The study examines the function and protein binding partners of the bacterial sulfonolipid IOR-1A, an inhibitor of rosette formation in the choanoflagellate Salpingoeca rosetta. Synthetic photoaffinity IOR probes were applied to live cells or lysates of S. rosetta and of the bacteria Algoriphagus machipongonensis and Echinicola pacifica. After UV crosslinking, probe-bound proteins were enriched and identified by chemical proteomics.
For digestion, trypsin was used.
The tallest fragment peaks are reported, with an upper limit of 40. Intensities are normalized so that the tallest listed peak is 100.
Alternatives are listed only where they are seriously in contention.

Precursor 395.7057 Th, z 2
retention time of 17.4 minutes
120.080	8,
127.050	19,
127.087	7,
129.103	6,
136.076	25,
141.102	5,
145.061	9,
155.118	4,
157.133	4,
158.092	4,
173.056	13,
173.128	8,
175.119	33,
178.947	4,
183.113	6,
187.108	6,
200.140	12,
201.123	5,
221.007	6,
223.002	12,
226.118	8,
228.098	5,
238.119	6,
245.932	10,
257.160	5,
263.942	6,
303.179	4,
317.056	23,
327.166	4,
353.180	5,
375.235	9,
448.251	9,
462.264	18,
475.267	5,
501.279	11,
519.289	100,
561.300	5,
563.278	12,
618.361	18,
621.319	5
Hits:
#1 GDVGSTVR - confident
Monoisotopic mass: 789.3981 Da; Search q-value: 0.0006; Source protein: Uncharacterized protein (PTSG_09052, F2UM27); Residues: 956-963; Protein's organism: Salpingoeca rosetta; Residues whose order the peaks leave open: G1-D2, T6-V7
Fragment ions: y5 (519.29), y1 (175.12), y4 (462.26), y6 (618.36), b2 (173.06), y5-H2O (501.28), a2 (145.06), y3 (375.24), internal TV-CO (173.13), internal TV-H2O (183.11), internal TV (201.12), y2-NH3 (257.16), y1-NH3 (158.09)